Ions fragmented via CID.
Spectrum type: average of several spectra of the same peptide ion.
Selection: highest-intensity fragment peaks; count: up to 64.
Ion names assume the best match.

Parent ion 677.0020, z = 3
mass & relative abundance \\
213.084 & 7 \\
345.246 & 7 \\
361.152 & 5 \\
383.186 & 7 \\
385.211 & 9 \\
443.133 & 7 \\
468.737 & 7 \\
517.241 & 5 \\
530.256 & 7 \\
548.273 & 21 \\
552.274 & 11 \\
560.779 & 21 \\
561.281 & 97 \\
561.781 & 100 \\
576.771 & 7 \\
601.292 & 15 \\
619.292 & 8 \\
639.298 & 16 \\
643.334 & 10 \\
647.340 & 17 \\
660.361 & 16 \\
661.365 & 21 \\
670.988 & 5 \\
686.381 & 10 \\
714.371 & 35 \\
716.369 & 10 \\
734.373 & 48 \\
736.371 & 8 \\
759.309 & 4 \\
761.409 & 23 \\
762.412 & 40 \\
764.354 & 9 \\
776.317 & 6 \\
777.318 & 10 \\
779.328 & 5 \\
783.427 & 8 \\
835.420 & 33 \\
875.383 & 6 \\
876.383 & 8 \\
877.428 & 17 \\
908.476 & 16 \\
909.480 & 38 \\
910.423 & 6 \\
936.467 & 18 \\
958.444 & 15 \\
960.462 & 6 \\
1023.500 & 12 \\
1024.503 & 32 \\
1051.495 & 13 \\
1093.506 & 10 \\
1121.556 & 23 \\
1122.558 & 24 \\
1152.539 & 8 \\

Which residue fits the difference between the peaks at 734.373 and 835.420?
The observed gap, 101.047, agrees with the residue mass of threonine (T), 101.048.

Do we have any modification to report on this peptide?
Modifications to report: none.

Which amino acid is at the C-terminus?
Lysine (K).

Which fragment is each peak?
y(6) (734.373), b(7) (714.371), y(7) (835.420), y(4) (548.273), y(8) (936.467), b(8) (877.428), y(5) (647.340), y(17) 3+ (639.298), y(17) 2+ (958.444), internal-PGLDFA (601.292), y(9) (1051.495), a(7) (686.381), b(6) (643.334), y(6)-H2O (716.369), b(10) (1093.506), y(3) (385.211), y(10) (1152.539), internal-PGLD (383.186), y(8) 2+ (468.737), y(10) 2+ (576.771), internal-PGLDF (530.256), b(9)-H2O (960.462), parent-H2O 3+ (670.988), y(9)-H2O 2+ (517.241)

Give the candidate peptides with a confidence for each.
LPGLDFAYTDTTSVYHTK
Conf.: 99%